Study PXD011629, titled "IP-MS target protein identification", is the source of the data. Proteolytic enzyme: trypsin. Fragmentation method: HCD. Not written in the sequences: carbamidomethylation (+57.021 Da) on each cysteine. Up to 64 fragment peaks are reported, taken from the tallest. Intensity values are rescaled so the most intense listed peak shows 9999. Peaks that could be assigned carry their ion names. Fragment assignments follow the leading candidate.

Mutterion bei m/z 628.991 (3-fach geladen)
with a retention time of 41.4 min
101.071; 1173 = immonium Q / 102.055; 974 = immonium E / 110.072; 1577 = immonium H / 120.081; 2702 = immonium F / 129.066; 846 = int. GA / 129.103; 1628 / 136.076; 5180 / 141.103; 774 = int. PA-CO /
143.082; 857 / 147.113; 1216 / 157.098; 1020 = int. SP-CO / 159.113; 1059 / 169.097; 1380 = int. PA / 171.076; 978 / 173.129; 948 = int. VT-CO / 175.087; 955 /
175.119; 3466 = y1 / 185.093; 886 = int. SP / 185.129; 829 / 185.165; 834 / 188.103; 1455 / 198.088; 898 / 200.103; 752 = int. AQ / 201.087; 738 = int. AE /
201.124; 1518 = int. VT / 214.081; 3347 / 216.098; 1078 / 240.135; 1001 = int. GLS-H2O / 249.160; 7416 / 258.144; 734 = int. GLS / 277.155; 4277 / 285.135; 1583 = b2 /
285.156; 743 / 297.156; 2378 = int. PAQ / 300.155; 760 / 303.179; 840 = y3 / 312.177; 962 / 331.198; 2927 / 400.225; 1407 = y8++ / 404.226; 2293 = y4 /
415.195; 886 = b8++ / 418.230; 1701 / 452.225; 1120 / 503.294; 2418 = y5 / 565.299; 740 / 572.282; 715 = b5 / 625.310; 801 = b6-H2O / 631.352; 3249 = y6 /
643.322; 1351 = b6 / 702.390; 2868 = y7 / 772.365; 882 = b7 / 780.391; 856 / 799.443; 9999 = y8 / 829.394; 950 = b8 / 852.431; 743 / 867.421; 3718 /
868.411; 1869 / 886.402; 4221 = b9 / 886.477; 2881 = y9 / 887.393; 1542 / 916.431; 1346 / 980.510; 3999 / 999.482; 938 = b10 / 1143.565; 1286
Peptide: HFSVTAEGGLSPAQVTGAR
Confidence: almost certain
Modifications: none | Molecular formula: C81H129N25O27 | Explained intensity: 52% | Bonds covered: 14 of 18 | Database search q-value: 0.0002 | Species: Homo sapiens | Order not shown by the fragments: H1-F2, S3-T5, G17-A18